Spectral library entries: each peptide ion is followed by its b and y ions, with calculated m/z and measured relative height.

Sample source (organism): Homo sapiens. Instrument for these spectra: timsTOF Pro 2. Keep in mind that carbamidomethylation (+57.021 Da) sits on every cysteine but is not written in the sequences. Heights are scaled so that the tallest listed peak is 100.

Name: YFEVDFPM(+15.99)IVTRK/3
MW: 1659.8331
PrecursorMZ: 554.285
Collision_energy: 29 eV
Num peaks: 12
404.262 89 y3
430.755 88 y7++
440.182 100 b3
503.330 23 y4
561.802 100 y9++
616.414 70 y5
675.858 52 y11++
749.392 38 y12++
763.449 55 y6
801.345 70 b6
860.502 90 y7
1122.598 56 y9

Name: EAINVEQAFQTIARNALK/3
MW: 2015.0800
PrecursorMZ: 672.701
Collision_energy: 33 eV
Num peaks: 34
201.087 13 b2
260.197 8 y2
314.171 11 b3
331.234 10 y3
336.711 14 y6++
393.253 11 y7++
428.214 11 b4
443.777 11 y8++
445.277 8 y4
507.806 15 y9++
527.282 13 b5
581.341 8 y10++
601.378 10 y5
616.859 10 y11++
656.325 5 b6
672.415 14 y6
680.888 32 y12++
745.410 100 y13++
784.384 3 b7
785.499 2 y7
786.412 11 b14++
794.944 59 y14++
843.434 10 b15++
851.965 79 y15++
855.421 5 b8
878.952 7 b16++
886.547 12 y8
908.507 47 y16++
944.026 12 y17++
1002.489 5 b9
1014.605 29 y9
1161.674 5 y10
1232.711 5 y11
1360.770 4 y12

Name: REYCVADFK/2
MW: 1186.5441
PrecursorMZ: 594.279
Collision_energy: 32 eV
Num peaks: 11
286.151 16 b2
294.181 13 y2
409.208 14 y3
480.245 24 y4
579.314 21 y5
609.245 12 b4
708.313 11 b5
779.350 11 b6
894.377 100 b7
1031.450 15 y8
1041.446 19 b8

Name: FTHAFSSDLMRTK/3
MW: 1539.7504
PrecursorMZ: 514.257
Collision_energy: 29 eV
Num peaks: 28
324.697 47 y5++
382.210 46 y6++
386.182 33 b3
389.680 23 b7++
404.262 38 y3
425.726 22 y7++
447.193 3 b8++
457.219 28 b4
469.242 32 y8++
535.302 100 y4
542.776 90 y9++
569.255 21 b10++
578.295 24 y10++
604.288 24 b5
646.824 74 y11++
647.306 14 b11++
648.386 59 y5
691.320 28 b6
697.348 36 y12++
697.830 44 b12++
763.413 24 y6
778.352 18 b7
850.445 32 y7
893.379 21 b8
937.477 25 y8
1084.546 7 y9
1155.583 16 y10
1292.642 16 y11

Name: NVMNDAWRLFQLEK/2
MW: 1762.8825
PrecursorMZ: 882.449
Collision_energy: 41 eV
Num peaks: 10
389.239 21 y3
517.298 100 y4
645.266 38 b6
664.366 32 y5
777.451 35 y6
933.552 40 y7
1100.531 70 b9
1119.631 35 y8
1247.599 46 b10
1488.742 50 b12

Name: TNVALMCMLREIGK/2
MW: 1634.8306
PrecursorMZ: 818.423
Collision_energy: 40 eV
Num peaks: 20
216.098 32 b2
315.166 37 b3
317.218 55 y3
386.203 100 b4
446.261 52 y4
499.287 51 b5
602.362 95 y5
630.328 76 b6
715.446 55 y6
846.487 43 y7
921.399 57 b8
1006.517 85 y8
1034.483 60 b9
1137.558 42 y9
1190.584 33 b10
1250.642 30 y10
1319.627 83 b11
1321.679 75 y11
1420.747 41 y12
1432.711 15 b12

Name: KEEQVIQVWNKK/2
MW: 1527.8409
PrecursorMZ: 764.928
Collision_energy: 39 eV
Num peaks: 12
389.251 87 y3
575.330 100 y4
614.314 81 b5
674.398 18 y5
727.398 37 b6
802.457 52 y6
855.457 61 b7
915.541 54 y7
954.525 47 b8
1014.609 34 y8
1140.605 47 b9
1271.711 55 y10

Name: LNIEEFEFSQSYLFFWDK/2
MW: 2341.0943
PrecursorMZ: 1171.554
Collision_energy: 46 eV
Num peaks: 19
262.140 64 y2
448.219 100 y3
470.261 67 b4
595.287 64 y4
599.304 53 b5
742.356 91 y5
746.372 81 b6
855.440 53 y6
875.415 87 b7
1018.503 53 y7
1022.483 59 b8
1105.535 33 y8
1109.515 36 b9
1233.594 31 y9
1237.573 34 b10
1320.626 16 y10
1324.606 13 b11
1467.694 27 y11
1596.737 55 y12

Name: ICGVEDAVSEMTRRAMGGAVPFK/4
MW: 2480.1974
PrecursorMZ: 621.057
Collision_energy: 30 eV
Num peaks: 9
274.122 67 b2
331.143 83 b3
391.234 55 y3
430.212 68 b4
490.302 41 y4
674.281 79 b6
868.950 100 y16++
961.982 66 y18++
1026.504 89 y19++

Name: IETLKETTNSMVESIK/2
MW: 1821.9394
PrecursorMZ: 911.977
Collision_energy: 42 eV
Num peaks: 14
243.134 6 b2
344.182 58 b3
347.229 54 y3
575.340 31 y5
714.403 6 b6
793.412 64 y7
815.451 54 b7
1008.503 51 y9
1109.551 49 y10
1238.593 100 y11
1248.614 58 b11
1476.725 38 b13
1479.772 16 y13
1563.757 29 b14

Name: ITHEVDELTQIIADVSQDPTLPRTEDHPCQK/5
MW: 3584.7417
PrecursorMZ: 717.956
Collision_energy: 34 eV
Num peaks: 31
469.235 45 b8++
481.241 44 b4
519.759 25 b9++
532.255 35 y4
580.309 19 b5
583.788 22 b10++
634.296 39 y10++
640.330 44 b11++
669.314 19 y5
690.838 29 y11++
695.336 46 b6
696.872 49 b12++
741.362 84 y12++
789.888 49 y13++
789.904 100 b14++
824.378 57 b7
847.402 26 y14++
911.431 50 y15++
937.463 23 b8
954.947 37 y16++
1004.481 38 y17++
1004.497 32 b18++
1038.510 27 b9
1053.023 32 b19++
1061.995 57 y18++
1097.513 35 y19++
1154.055 41 y20++
1166.569 32 b10
1267.585 26 y10
1279.653 20 b11
1392.737 22 b12